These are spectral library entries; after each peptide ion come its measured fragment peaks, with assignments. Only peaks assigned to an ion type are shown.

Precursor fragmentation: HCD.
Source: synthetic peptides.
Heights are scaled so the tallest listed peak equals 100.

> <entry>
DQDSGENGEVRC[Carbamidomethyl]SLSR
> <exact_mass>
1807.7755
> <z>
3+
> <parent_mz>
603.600
mass	INTENSITY	Annotation
175.119	2	y1
216.098	2	a2
226.082	5	b2-H2O
227.066	10	b2-NH3
244.093	22	b2
342.092	5	b3-NH3
359.119	7	b3
389.702	2	y6^2
439.237	7	y7^2
446.151	2	b4
503.755	2	y8^2
532.269	10	y9^2
580.781	2	y10-NH3^2
589.291	16	y10^2
597.927	4	p-NH3^3
645.295	2	y11-NH3^2
653.813	8	y11^2
673.812	2	y12-NH3^2
682.323	35	y12^2
717.331	4	y13-NH3^2
725.839	52	y13^2
774.347	7	y14-H2O^2
774.846	9	y14-NH3^2
783.353	100	y14^2
838.868	6	y15-NH3^2
//
Confidence in the match: 0.99

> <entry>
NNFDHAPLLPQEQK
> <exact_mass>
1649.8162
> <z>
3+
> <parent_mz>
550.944
mass	INTENSITY	Annotation
110.071	16	immonium H
120.080	7	immonium F
129.102	15	y1-H2O
130.085	5	y1-NH3
147.113	10	y1
183.150	8	internal PL-CO
211.144	8	internal PL
212.066	6	b2-NH3
226.118	22	internal PQ
229.092	7	b2
257.160	6	y2-H2O
258.107	6	internal QE
258.144	12	y2-NH3
275.169	8	y2
315.165	34	y5^2
324.129	6	internal DHA
355.160	25	internal PQE
386.204	18	y3-H2O
400.158	9	internal FDH
404.213	11	y3
483.217	11	internal PQEQ
514.261	5	y4-H2O
515.245	11	y4-NH3
532.269	12	y4
600.250	6	a5
611.221	9	b5-NH3
612.303	5	y5-NH3
628.248	15	b5
629.324	100	y5
671.285	12	a6
682.256	26	b6-NH3
699.283	38	b6
742.408	8	y6
881.428	6	a8
892.397	11	b8-NH3
909.419	20	b8
952.542	10	y8
//
Confidence in the match: 0.99

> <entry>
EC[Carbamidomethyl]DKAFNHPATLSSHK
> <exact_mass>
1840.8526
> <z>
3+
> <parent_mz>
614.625
mass	INTENSITY	Annotation
102.055	13	a1
110.071	100	immonium H
120.080	8	immonium F
129.102	78	y1-H2O
130.086	21	y1-NH3
133.043	10	immonium C(cam)
141.102	12	internal PA-CO
147.113	20	y1
169.097	9	internal PA
173.092	6	internal AT
225.098	8	internal SH
252.134	6	internal PAT-H2O
262.086	7	a2
266.160	11	y2-H2O
270.145	9	internal PAT
272.069	10	b2-H2O
284.172	12	y2
290.082	6	b2
371.205	6	y3
387.098	5	b3-H2O
458.236	10	y4
470.213	5	internal AFNH
492.705	5	b8-H2O^2
571.321	6	y5
586.231	9	b5-H2O
604.240	6	b5
654.350	5	y6-H2O
672.372	14	y6
725.397	5	y7-H2O
733.292	5	b6-H2O
743.401	15	y7
822.450	8	y8-H2O
840.454	24	y8
847.339	6	b7-H2O
984.402	8	b8-H2O
1002.412	5	b8
//
Confidence in the match: 0.99

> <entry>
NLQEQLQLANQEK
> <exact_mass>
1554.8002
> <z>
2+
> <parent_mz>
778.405
mass	INTENSITY	Annotation
101.070	27	immonium Q
129.102	10	y1-H2O
130.086	9	y1-NH3
147.112	20	y1
200.139	100	a2
228.133	29	b2
230.112	8	internal QE-CO
240.097	13	internal QE-H2O
242.149	12	internal LQ
258.107	29	internal QE
258.141	8	y2-H2O
276.155	16	y2
339.165	10	b3-NH3
356.192	36	b3
386.164	10	internal QEQ
404.209	13	y3
485.236	11	b4
501.231	14	y4-NH3
518.257	42	y4
572.266	13	y5-NH3
589.293	57	y5
655.841	25	y11-H2O^2
656.333	9	y11-NH3^2
685.347	8	y6-NH3
702.375	55	y6
709.354	8	b6-NH3
726.370	13	b6
812.418	11	y7-H2O
813.397	38	y7-NH3
830.431	45	y7
943.510	44	y8
949.486	10	b8-H2O
1054.542	16	y9-NH3
1071.570	34	y9
1182.595	12	y10-H2O
1200.609	58	y10
1311.638	16	y11-NH3
1328.670	21	y11
//
Confidence in the match: 0.99